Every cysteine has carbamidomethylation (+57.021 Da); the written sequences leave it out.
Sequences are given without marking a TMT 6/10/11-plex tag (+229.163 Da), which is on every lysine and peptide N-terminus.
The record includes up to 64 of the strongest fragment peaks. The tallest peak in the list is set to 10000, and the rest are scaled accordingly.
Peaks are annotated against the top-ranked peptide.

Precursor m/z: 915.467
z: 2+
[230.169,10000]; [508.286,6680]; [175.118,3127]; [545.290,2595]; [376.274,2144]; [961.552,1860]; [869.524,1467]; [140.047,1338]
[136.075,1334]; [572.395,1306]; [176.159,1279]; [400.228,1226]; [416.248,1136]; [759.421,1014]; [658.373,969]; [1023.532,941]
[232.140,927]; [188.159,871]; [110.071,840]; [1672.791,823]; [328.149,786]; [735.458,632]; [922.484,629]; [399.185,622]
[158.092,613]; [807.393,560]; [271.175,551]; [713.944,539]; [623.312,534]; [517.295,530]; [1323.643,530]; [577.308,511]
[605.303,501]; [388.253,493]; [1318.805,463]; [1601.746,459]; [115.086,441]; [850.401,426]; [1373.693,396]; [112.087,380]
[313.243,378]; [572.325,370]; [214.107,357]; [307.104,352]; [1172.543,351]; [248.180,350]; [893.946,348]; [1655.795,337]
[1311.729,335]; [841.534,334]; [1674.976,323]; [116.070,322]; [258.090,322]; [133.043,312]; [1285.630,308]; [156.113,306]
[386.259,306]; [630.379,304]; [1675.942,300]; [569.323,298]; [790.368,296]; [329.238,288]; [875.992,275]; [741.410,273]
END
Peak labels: 112.087 is immonium R-NH3, 136.075 is immonium Y, 158.092 is y1-NH3, 175.118 is y1, 230.169 is cleaved tag, 271.175 is y2-NH3, 388.253 is a1, 416.248 is b1, 508.286 is y4, 517.295 is a2, 545.290 is b2, 623.312 is y5, 630.379 is a3, 658.373 is b3, 741.410 is b4-H2O, 759.421 is b4, 790.368 is y7-NH3, 807.393 is y7, 922.484 is b5, 1023.532 is b6, 1172.543 is y10, 1285.630 is y11, 1655.795 is b12
Putative peptide: WEITYTPSN[Deamidated]GYLR
Confidence: 0.99
Molecular formula: C82[13C]4H125N18[15N]O25
Theoretical neutral mass: 1828.9199 Da
Share of listed intensity explained: 56%
Precursor neutral mass: 1828.919 Da
Residues the ladder does not order: P7-S8, G10-L12

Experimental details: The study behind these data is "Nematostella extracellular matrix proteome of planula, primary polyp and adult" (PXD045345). In terms of species, the sample is from Nematostella vectensis. Sample conditions: material: decellularized mesoglea (extracellular matrix). The enzyme used for digestion was trypsin. The instrument in this experiment was Q Exactive.